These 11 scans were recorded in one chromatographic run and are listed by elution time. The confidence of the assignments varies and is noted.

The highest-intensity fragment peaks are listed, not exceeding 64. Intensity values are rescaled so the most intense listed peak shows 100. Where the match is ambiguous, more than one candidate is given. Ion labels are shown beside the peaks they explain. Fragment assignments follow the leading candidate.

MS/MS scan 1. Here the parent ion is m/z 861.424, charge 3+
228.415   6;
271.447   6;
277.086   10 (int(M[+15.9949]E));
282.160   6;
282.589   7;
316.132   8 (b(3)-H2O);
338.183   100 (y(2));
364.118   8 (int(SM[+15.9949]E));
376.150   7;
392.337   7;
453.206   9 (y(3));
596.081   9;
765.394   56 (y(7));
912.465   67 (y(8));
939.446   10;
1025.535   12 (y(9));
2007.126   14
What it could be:
- VSM[+15.9949]EGVEDRPGIAAEIFGALADYR [40%]

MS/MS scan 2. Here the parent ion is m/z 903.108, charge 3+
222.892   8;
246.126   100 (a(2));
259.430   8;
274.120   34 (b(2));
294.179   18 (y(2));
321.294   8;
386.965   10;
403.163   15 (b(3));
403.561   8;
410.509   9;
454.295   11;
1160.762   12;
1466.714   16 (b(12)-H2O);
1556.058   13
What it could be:
- C[+57.0215]IELNEPIC[+57.0215]ILEDDITLKEDFK [60%]

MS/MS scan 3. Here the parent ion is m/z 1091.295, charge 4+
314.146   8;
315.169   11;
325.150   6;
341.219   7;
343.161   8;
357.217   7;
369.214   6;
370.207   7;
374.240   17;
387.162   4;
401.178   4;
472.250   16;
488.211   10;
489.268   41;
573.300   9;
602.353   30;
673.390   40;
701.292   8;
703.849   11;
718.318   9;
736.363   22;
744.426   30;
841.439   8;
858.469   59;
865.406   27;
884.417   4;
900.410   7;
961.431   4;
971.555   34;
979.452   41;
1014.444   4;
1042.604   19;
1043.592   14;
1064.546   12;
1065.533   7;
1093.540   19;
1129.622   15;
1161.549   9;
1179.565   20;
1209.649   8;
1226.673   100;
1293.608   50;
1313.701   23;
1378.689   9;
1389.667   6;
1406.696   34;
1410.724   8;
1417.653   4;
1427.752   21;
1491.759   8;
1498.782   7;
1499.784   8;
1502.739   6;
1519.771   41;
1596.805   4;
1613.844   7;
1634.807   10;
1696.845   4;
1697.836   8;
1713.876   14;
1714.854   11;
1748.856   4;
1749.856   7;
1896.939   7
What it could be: unidentified

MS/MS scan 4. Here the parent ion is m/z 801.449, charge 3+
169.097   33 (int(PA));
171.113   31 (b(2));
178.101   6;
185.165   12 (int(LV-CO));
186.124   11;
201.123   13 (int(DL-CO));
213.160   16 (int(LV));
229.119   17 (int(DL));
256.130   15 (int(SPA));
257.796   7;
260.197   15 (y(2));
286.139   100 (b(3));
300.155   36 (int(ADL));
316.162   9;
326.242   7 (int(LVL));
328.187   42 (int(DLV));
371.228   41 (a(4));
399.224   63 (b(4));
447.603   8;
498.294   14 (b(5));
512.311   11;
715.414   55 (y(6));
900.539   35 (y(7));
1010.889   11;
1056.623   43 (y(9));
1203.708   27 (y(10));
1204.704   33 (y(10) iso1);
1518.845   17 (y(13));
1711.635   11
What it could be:
- VADLVLWSPAFFGVK[+57.0215]PNMIIK [75%]

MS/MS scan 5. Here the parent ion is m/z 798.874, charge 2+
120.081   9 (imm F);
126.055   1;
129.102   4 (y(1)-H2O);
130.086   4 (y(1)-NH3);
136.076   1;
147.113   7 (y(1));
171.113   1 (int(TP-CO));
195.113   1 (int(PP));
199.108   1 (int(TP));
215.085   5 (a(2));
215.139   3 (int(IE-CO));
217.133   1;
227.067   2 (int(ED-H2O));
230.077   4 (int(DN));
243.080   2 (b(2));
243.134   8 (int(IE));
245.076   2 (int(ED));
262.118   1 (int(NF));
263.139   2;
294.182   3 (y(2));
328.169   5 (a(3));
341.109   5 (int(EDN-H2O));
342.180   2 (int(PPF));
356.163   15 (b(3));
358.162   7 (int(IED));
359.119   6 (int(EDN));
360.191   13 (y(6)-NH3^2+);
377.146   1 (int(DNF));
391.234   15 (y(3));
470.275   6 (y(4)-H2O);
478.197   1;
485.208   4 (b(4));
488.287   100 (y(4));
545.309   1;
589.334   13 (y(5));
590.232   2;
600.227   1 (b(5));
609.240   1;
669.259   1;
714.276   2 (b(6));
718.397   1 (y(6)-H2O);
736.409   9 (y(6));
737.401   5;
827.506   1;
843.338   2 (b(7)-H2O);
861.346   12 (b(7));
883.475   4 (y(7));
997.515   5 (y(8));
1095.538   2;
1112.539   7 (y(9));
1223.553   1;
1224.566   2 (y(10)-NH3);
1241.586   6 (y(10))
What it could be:
- C[+39.9949]VIEDNFFTPPFK [75%]

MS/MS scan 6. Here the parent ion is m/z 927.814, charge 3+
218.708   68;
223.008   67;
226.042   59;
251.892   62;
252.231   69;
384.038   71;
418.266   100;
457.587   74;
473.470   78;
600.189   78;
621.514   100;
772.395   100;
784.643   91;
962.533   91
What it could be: no confident match

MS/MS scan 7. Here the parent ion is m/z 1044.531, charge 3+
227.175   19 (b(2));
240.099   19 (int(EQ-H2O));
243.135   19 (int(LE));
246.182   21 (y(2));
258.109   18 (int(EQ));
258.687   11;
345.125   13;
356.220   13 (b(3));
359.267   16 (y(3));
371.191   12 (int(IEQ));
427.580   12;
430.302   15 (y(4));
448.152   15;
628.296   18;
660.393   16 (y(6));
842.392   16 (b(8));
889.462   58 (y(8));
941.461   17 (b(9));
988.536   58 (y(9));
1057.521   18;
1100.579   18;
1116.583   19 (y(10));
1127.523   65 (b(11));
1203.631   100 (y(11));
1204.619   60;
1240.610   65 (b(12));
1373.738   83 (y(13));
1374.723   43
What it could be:
- LLEEQGGDVDALIEQM[+15.9949]GLSQVNDTEAIVK as its M+1 isotope [90%]
Molecular formula: C132H220N34O51S
Bond coverage: 15 of 28

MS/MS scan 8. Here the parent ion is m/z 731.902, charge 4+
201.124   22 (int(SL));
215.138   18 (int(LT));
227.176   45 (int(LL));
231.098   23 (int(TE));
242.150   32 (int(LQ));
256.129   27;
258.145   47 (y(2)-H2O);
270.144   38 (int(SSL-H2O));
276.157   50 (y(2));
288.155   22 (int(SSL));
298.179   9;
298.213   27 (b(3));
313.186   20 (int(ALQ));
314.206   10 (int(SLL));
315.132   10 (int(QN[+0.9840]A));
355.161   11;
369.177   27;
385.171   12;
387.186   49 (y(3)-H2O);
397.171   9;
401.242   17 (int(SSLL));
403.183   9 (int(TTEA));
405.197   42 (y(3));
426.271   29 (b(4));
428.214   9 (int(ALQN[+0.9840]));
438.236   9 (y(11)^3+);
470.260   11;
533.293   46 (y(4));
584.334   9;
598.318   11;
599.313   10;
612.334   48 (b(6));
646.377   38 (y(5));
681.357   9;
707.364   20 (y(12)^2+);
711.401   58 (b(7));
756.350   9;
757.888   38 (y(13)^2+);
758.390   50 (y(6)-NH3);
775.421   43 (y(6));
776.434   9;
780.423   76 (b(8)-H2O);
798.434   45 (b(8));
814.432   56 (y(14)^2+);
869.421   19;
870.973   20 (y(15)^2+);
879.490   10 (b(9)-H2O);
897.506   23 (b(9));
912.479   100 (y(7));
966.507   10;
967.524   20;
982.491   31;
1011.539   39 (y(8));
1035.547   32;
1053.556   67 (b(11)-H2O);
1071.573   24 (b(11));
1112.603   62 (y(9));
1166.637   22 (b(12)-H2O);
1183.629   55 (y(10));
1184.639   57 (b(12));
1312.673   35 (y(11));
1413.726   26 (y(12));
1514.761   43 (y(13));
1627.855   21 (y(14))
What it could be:
- IALQN[+0.9840]AVSVSSLLLTTEATVHEIKEEK [90%]
Molecular formula: C128H218N32O45
Bond coverage: 21 of 26

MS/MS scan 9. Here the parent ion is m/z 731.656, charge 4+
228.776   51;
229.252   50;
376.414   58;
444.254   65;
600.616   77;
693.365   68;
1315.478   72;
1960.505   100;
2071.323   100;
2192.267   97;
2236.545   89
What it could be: unidentified

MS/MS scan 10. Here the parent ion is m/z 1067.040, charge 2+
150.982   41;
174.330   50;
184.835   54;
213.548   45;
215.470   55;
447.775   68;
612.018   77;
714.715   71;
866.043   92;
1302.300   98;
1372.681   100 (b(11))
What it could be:
- RKWQC[+57.0215]GTIQVDMNLPER as its M+2 isotope [25%]

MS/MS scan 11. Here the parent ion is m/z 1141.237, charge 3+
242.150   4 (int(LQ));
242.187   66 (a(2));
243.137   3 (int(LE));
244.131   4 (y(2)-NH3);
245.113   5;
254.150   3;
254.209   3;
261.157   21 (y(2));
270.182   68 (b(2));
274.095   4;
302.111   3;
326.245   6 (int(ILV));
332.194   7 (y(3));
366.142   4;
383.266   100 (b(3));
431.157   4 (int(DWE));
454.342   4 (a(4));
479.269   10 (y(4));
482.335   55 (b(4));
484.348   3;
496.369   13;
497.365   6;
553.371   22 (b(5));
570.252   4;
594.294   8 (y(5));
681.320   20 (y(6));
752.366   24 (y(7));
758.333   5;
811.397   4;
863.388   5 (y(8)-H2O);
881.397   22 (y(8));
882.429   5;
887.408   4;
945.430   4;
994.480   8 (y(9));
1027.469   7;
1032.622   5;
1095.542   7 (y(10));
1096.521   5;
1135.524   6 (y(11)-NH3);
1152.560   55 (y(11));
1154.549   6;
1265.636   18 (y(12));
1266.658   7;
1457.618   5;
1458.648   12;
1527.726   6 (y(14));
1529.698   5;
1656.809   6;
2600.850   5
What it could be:
- [+57.0215]-VILVAPTAGAGDLQTDWEDFLGTLEASDFANK [75%]

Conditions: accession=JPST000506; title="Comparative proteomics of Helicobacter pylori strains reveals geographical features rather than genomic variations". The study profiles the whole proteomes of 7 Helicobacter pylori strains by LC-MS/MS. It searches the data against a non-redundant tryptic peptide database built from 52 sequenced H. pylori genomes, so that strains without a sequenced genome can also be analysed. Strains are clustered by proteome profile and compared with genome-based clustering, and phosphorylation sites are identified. Recorded for this sample: organism: Helicobacter pylori. Proteins were proteolysed with trypsin.